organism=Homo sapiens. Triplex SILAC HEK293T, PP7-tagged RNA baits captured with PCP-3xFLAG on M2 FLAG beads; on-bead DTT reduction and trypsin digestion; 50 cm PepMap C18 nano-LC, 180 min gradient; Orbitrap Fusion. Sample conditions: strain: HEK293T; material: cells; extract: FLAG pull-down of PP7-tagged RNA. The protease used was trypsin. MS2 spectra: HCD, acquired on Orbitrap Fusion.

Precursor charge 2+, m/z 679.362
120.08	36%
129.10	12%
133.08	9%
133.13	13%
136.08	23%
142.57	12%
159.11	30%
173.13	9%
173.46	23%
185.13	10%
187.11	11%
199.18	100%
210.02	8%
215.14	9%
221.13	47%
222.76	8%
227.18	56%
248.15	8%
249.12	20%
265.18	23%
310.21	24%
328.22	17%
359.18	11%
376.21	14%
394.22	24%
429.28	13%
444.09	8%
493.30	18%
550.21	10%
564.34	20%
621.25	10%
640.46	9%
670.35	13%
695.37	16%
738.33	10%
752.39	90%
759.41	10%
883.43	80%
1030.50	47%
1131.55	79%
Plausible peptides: {"LLTFMGMAVENK[Label:2H(4)]": "99%"}
Mods: a SILAC label on K12 | Chemical formula: C60H96[2H]4N14O17S2 | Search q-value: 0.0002 | Source protein: Eukaryotic translation initiation factor 3 subunit M (EIF3M, Q7L2H7) | Protein positions: 279-290 | Species: Homo sapiens | Order not shown by the fragments: M7-V9, N11-K12
Peak annotations:
- 120.08: imm. F
- 133.13: y1-H2O
- 199.18: a2
- 215.14: internal-LT
- 221.13: internal-TF-CO
- 227.18: b2
- 248.15: y2-NH3
- 249.12: internal-TF
- 265.18: y2
- 310.21: b3-H2O
- 328.22: b3
- 359.18: internal-GMAV
- 376.21: y3-H2O
- 394.22: y3
- 670.35: p-H2O 2+
- 695.37: y6
- 752.39: y7
- 883.43: y8
- 1030.50: y9
- 1131.55: y10